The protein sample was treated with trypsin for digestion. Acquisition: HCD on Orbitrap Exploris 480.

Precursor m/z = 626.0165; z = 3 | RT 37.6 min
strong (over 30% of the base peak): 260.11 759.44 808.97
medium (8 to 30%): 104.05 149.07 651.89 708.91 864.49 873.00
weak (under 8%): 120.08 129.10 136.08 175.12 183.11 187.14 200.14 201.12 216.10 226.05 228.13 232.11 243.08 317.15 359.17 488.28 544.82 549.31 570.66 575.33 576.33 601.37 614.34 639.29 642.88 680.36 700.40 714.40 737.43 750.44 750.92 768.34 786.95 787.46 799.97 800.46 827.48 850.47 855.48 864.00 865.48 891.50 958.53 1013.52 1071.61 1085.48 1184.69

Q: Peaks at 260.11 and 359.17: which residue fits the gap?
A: The separation is 99.06, consistent with valine (V) at residue mass 99.07.

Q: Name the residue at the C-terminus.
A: Arginine, written R.

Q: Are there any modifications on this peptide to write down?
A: No reportable modification.

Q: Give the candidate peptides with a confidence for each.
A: MQVTNTILMIRPVGFR, probability 0.99

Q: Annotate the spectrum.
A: y14²⁺ 808.97 | y13²⁺ 759.44 | b2 260.11 | imm. M 104.05 | y12²⁺ 708.91 | y15-NH3²⁺ 864.49 | y15²⁺ 873.00 | y11²⁺ 651.89 | b2-NH3 243.08 | y10²⁺ 601.37 | y9²⁺ 544.82 | y14-NH3²⁺ 800.46 | b3 359.17 | y13-NH3²⁺ 750.92 | y9-NH3 1071.61 | y8-NH3 958.53 | y5 575.33 | y1 175.12 | y14-H2O²⁺ 799.97 | y8²⁺ 488.28 | a2 232.11 | int. TN 216.10 | y12-NH3²⁺ 700.40 | int. TNT 317.15 | int. QV-CO 200.14 | y7-NH3 827.48 | y15-H2O²⁺ 864.00 | y13-H2O²⁺ 750.44 | y6-NH3 714.40 | imm. F 120.08 | y11-H2O²⁺ 642.88 | y10-NH3 1184.69 | int. VT-H2O 183.11 | int. QV 228.13 | int. VT 201.12
Another precursor seems to contribute: MHEQLEPYGIMQFVR [z=3] - y4 549.31 | b5 639.29 | y5 680.36 | b6 768.34 | y8 1013.52 | b9 1085.48